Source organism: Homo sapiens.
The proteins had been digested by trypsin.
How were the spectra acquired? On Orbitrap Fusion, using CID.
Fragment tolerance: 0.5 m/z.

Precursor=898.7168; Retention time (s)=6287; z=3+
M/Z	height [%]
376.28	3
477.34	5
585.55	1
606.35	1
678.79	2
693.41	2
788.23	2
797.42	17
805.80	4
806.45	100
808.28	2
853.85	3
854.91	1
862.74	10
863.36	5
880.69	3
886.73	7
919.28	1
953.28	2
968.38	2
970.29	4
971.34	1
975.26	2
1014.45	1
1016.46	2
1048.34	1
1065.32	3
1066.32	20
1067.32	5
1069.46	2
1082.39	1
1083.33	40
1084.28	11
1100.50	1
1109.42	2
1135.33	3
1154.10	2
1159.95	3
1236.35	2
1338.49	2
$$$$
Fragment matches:
  376.28 y1
  477.34 y2
  606.35 y3
  797.42 y13-H2O(2+)
  806.45 y13(2+)
  808.28 y5
  853.85 y14-H2O(2+)
  862.74 y14(2+)
  968.38 y6
  970.29 b7
  971.34 b7 13C
  1065.32 b8-H2O
  1066.32 b8-NH3
  1067.32 b8-NH3 13C
  1083.33 b8
  1084.28 b8 13C
  1109.42 b19(2+)
  1159.95 b20(2+)
  1338.49 b11
Top hit: C[Carbamidomethyl]NLC[Carbamidomethyl]DC[Carbamidomethyl]FLPGTDATTC[Carbamidomethyl]DSETK[TMT6plex] (99%)
Elemental formula: C105[13C]4H173N28[15N]O42S4
Theoretical neutral mass: 2693.1280 Da
Precursor mass error: +0.2 ppm
Backbone bonds with an ion: 8 of 20
Observed mass: 2693.129 Da